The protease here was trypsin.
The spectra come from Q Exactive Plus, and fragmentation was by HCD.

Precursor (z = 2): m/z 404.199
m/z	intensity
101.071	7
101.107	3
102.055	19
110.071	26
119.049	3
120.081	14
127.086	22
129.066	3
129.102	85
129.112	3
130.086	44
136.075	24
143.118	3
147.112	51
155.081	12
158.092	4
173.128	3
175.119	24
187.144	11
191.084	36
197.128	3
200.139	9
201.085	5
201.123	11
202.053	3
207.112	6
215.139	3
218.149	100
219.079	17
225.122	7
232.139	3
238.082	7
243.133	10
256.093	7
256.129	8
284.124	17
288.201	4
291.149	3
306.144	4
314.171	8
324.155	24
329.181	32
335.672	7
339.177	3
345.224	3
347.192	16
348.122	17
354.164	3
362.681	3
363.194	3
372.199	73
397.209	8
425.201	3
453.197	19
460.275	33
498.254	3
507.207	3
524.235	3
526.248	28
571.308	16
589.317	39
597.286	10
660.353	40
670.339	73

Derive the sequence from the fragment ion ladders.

The precursor appears at m/z 404.199 with charge 2+; its neutral mass is 806.383 Da.

The y ions, taken from the C-terminus, build up from water plus a proton (19.018):
y1 147.112: +128.094 = K
y2 218.149: +71.037 = A
y3 347.192: +129.043 = E
y4 460.275: +113.083 = L/I
y5 589.317: +129.042 = E
y6 660.353: +71.036 = A
Step from the last y ion to MH+: 147.04 = M(+15.99)

The b-ion series, read from the N-terminus, with a start of 1.007 (one proton):
b2 219.079: +218.072 = a gap that could be A + M(+15.99), or M + S
b3 348.122: +129.043 = E

The match is M[+15.9949]AELEAK (calculated mass 806.384 Da). Caveat: nothing in these steps tells L from I.

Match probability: 0.99
Peaks accounted for: y2 218.149 | y1-H2O 129.102 | parent-CH4SO^2+ 372.199 | y1 147.112 | y1-NH3 130.086 | y6 660.353 | y5 589.317 | a2 191.084 | y4 460.275 | y3-H2O 329.181 | b5-CH4SO 526.248 | immonium E 102.055 | b2 219.079 | b3-CH4SO 284.124 | b3 348.122 | y3 347.192 | y5-H2O 571.308 | b2-CH4SO 155.081 | y2-NH3 201.123 | internal EL 243.133 | b6-CH4SO 597.286 | y2-H2O 200.139 | b4-CH4SO 397.209 | internal AEL 314.171 | internal EL-H2O 225.122 | internal AE 201.085 | internal EL-CO 215.139 | immonium K 101.107